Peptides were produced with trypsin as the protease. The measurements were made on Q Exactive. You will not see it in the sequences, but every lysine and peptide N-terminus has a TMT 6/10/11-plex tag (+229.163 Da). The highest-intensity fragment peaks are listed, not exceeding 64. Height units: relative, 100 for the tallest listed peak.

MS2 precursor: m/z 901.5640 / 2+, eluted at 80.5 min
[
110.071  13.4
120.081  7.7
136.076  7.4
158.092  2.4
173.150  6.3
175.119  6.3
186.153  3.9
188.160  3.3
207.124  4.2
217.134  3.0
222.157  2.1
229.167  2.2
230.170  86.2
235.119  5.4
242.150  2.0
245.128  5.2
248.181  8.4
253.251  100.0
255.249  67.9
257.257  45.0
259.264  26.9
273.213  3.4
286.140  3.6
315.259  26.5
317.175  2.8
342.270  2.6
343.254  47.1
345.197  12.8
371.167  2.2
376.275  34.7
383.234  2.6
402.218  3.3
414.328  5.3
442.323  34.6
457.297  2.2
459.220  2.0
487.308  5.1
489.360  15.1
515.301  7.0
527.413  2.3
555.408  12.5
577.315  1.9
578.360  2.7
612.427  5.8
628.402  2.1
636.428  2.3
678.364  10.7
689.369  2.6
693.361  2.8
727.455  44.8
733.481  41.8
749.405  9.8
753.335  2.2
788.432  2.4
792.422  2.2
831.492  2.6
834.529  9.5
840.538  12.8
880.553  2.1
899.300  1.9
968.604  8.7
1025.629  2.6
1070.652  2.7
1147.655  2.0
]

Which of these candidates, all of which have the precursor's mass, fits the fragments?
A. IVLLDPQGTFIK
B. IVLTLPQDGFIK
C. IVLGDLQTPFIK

Choice C, IVLGDLQTPFIK.

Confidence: 99%
Ion assignments: Imm-F 120.081, cleaved tag 230.170, LGD internal 286.140, a1 315.259, b1 343.254, y1 376.275, a2 414.328, b2 442.323, y2 489.360, a3 527.413, b3 555.408, b4 612.427, y3 636.428, b5 727.455, y4 733.481, y5 834.529, b6 840.538, b7 968.604